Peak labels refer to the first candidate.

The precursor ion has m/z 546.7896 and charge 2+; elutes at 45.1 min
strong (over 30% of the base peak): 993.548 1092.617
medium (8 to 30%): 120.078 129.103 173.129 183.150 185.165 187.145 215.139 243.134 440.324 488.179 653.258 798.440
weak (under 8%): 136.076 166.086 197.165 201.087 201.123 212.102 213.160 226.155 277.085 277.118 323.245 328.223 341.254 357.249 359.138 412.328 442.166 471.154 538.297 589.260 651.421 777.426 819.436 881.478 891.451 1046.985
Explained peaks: 166.086 [y1 +F]; 442.166 [y3 +M(ox)E]; 653.258 [y5 +PN]; 341.254 [b3 +KVI]; 440.324 [b4 +V]; 651.421 [b6 +PN]; 798.440 [b7 +M(ox)]; 277.118 [y2-H2O]; 589.260 [y5-CH4SO]; 323.245 [b3-H2O]; 412.328 [a4]
Ranking: {"KVIVPNM(ox)EF": "99%"}
Monoisotopic mass: 1091.5685 Da | Explained intensity: 22% | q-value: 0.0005 | Species: Homo sapiens | Stretches of unproven order: K1-I3, P5-N6

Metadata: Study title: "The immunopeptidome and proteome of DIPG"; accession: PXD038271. The sample comes from Homo sapiens. Recorded for this sample: strain: SU-DIPG35; material: cultured cells; health: diffuse intrinsic pontine glioma; medium: tumor stem medium; extract: HLA-A2 peptide pull-down (BB7.2); method: Q Exactive Plus, nanoLC-MS/MS DDA. A protease was not used on the sample before the peptides were measured.